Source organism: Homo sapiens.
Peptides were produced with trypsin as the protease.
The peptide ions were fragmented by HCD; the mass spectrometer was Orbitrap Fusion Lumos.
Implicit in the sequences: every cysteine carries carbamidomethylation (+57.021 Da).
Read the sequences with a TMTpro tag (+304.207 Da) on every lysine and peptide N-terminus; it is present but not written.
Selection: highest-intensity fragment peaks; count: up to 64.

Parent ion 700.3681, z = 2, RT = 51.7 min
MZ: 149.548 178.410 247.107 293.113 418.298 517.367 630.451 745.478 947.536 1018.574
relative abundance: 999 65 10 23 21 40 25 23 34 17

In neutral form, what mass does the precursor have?
Applying (m/z − 1.00728) × 2 yields 1398.722 Da.

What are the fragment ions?
418.298  b1
517.367  b2
630.451  b3
745.478  b4
947.536  b6
1018.574  b7
293.113  y2-18

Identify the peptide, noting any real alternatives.
IVLDSDAAEY (confidence 90%)

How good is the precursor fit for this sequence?
Error in ppm: +1.0 (calculated m/z 700.3674).

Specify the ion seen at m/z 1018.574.
At m/z 1018.574 the ion is b7, which denotes the first 7 residues (IVLDSDA), charge 1+.

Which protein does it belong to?
1,4-alpha-glucan-branching enzyme (GBE1, Q04446), residues 648 to 657.

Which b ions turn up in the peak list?
b1, b2, b3, b4, b6 and b7.